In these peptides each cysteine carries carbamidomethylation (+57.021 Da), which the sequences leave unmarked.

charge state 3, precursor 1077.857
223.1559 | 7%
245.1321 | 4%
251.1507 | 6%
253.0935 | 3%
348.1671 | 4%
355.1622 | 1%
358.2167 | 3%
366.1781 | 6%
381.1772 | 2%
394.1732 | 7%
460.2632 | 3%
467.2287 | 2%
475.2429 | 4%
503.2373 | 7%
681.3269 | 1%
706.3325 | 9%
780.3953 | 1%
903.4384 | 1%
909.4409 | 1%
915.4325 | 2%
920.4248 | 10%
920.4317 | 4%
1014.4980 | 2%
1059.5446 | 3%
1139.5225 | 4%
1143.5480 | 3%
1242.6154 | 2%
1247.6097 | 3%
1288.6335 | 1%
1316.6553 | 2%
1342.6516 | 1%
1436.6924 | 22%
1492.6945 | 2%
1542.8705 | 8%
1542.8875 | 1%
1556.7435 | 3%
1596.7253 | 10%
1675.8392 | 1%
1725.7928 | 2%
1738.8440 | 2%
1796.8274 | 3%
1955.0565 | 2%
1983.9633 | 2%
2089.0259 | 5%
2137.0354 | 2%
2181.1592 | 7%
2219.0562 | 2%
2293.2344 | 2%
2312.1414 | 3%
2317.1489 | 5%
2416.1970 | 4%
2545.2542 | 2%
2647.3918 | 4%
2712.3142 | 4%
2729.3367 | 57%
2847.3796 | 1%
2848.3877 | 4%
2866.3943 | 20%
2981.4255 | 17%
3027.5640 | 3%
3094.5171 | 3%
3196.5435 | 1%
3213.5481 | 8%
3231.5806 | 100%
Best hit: HIDHPSEVVEVGQEVTVEVLDVDMDRER, 99%
Bonds covered: 16 of 27
Order taken from the database: G12-E14, V15-E18, V19-D21, V22-D23, M24-D25, R26-R28
Labelled peaks: {"a2": 223.1559, "b2": 251.1507, "int. DH": 253.0935, "b3-18": 348.1671, "b3": 366.1781, "y3": 460.2632, "a4": 475.2429, "b4": 503.2373, "y5": 706.3325, "b8": 915.4325, "y7": 920.4248, "b9": 1014.4980, "b10": 1143.5480, "b11": 1242.6154, "y10": 1247.6097, "y23^2+": 1316.6553, "b14": 1556.7435, "y14": 1675.8392, "b16-18": 1738.8440, "y18": 2089.0259, "b21": 2312.1414, "y20": 2317.1489, "y21": 2416.1970, "y22": 2545.2542, "y24-17": 2712.3142, "y24": 2729.3367, "y25-18": 2848.3877, "y25": 2866.3943, "y26": 2981.4255, "y27": 3094.5171, "precursor": 3231.5806}

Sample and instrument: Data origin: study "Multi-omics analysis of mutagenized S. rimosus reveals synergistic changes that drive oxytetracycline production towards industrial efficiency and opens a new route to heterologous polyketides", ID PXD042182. The material is from Streptomyces rimosus subsp. rimosus. The sample: material: cells. Cleaved with trypsin. Data acquired on Q Exactive HF. Note that fragments of known charge are reported as if singly charged.